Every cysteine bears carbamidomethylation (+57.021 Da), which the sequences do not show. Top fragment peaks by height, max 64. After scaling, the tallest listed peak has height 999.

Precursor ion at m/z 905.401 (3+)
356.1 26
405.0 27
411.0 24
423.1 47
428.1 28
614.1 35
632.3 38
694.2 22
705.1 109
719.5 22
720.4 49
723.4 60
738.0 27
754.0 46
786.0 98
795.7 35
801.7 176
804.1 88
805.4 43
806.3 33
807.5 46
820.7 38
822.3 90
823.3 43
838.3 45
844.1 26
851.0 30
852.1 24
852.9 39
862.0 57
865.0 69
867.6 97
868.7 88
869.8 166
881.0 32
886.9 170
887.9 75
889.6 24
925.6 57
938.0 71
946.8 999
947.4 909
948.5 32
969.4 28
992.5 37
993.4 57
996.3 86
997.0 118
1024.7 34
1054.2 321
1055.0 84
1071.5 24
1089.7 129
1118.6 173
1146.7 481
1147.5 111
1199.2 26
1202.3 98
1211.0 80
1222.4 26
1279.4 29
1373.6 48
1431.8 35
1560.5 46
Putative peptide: MYQGGADVPPGAYGAGDDGPGHSAGGAGPK
Probability: 90%
Elemental formula: C115H168N34O41S | Monoisotopic mass: 2713.1827 Da | Share of listed intensity explained: 45% | Cleavages seen: 10 of 29 | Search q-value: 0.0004 | Protein match: Heat shock protein 70 (KP509_38G034500, A0A8T2Q3X0) | Residues: 614-643 | Organism: Ceratopteris richardii | Neutral mass: 2713.181 Da | Residues whose order the peaks leave open: M1-Y2, P9-A12, Y13-G16, G19-P20, G21-K30
Explained peaks: [(423.1, "b3"), (705.1, "b7-H2O"), (723.4, "b7"), (786.0, "y18^2"), (804.1, "b17^2 or b8-H2O"), (805.4, "b8-NH3"), (822.3, "b8"), (823.3, "b8 13C"), (838.3, "y10"), (852.9, "b18-H2O^2"), (946.8, "y22^2"), (992.5, "y12"), (996.3, "y23^2"), (1054.2, "y24^2"), (1089.7, "y25^2"), (1146.7, "y27^2"), (1211.0, "y28^2"), (1222.4, "y14")]

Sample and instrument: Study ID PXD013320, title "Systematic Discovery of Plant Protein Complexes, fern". Origin (species): Ceratopteris richardii. Recorded for this sample: run type: fraction series; material: frond extract; extract: native extract, size exclusion chromatography. Enzymatic digestion was performed using trypsin. The peptides were measured on Orbitrap Fusion. Expect fragment mass errors of up to 0.5 m/z.